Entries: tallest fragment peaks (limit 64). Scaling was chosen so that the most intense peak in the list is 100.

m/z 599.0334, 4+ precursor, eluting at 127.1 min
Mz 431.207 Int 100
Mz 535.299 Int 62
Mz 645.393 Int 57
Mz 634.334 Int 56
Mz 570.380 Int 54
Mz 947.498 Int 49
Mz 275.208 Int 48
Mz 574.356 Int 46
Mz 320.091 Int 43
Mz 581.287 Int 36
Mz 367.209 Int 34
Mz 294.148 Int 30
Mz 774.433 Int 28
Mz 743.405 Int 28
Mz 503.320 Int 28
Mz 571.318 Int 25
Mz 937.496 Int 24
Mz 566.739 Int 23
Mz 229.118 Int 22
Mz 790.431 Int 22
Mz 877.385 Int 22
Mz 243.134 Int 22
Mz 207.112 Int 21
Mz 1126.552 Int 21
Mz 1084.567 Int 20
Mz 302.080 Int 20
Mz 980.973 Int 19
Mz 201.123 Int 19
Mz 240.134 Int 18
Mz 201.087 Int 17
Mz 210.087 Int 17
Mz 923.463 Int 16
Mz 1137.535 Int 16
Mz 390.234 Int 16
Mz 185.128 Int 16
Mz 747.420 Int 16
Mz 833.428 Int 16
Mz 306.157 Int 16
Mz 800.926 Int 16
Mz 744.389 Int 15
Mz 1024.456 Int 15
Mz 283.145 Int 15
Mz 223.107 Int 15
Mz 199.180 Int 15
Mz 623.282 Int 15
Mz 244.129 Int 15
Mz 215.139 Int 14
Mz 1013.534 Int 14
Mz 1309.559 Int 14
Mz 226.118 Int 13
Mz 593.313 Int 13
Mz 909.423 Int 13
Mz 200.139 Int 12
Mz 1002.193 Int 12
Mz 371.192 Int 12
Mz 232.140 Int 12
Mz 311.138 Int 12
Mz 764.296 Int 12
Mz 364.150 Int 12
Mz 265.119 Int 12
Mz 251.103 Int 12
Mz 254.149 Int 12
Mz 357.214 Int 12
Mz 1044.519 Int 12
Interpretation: DGM[Oxidation]IDGQYHYLFYEAALDKK
Reliability: 99%
PTMs: oxidation on M3 | Monoisotopic mass: 2392.1045 Da | Cleavages seen: 11 of 19 | Protein match: Uncharacterized protein (CT1900, Q8KB89) | Species: Chlorobaculum tepidum | Order taken from the database: D1-M3, G6-L11
Ion assignments:
Mz 431.207 Int 100 <?>
Mz 535.299 Int 62 <?>
Mz 645.393 Int 57 <y6+>
Mz 634.334 Int 56 <?>
Mz 570.380 Int 54 <?>
Mz 947.498 Int 49 <?>
Mz 275.208 Int 48 <y2+>
Mz 574.356 Int 46 <y5+>
Mz 320.091 Int 43 <b3+>
Mz 581.287 Int 36 <?>
Mz 367.209 Int 34 <?>
Mz 294.148 Int 30 <?>
Mz 774.433 Int 28 <y7+>
Mz 743.405 Int 28 <?>
Mz 503.320 Int 28 <y4+>
Mz 571.318 Int 25 <?>
Mz 937.496 Int 24 <y8+>
Mz 566.739 Int 23 <?>
Mz 229.118 Int 22 <?>
Mz 790.431 Int 22 <?>
Mz 877.385 Int 22 <?>
Mz 243.134 Int 22 <?>
Mz 207.112 Int 21 <?>
Mz 1126.552 Int 21 <?>
Mz 1084.567 Int 20 <y9+>
Mz 302.080 Int 20 <b3-H2O+>
Mz 980.973 Int 19 <y16++>
Mz 201.123 Int 19 <?>
Mz 240.134 Int 18 <?>
Mz 201.087 Int 17 <?>
Mz 210.087 Int 17 <?>
Mz 923.463 Int 16 <y15++>
Mz 1137.535 Int 16 <?>
Mz 390.234 Int 16 <y3+>
Mz 185.128 Int 16 <?>
Mz 747.420 Int 16 <?>
Mz 833.428 Int 16 <?>
Mz 306.157 Int 16 <?>
Mz 800.926 Int 16 <?>
Mz 744.389 Int 15 <?>
Mz 1024.456 Int 15 <?>
Mz 283.145 Int 15 <?>
Mz 223.107 Int 15 <?>
Mz 199.180 Int 15 <?>
Mz 623.282 Int 15 <?>
Mz 244.129 Int 15 <?>
Mz 215.139 Int 14 <?>
Mz 1013.534 Int 14 <?>
Mz 1309.559 Int 14 <b11+>
Mz 226.118 Int 13 <?>
Mz 593.313 Int 13 <?>
Mz 909.423 Int 13 <?>
Mz 200.139 Int 12 <?>
Mz 1002.193 Int 12 <?>
Mz 371.192 Int 12 <AALD internal>
Mz 232.140 Int 12 <?>
Mz 311.138 Int 12 <?>
Mz 764.296 Int 12 <?>
Mz 364.150 Int 12 <YEA internal>
Mz 265.119 Int 12 <?>
Mz 251.103 Int 12 <?>
Mz 254.149 Int 12 <?>
Mz 357.214 Int 12 <LDK internal>
Mz 1044.519 Int 12 <?>

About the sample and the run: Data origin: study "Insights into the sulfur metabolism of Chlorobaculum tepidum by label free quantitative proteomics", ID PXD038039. Species sampled: Chlorobaculum tepidum TLS. Recorded for this sample: material: whole cell lysate; time: 20 hours post incubation. Digestion of the proteins employed trypsin. Spectra were acquired by HCD fragmentation.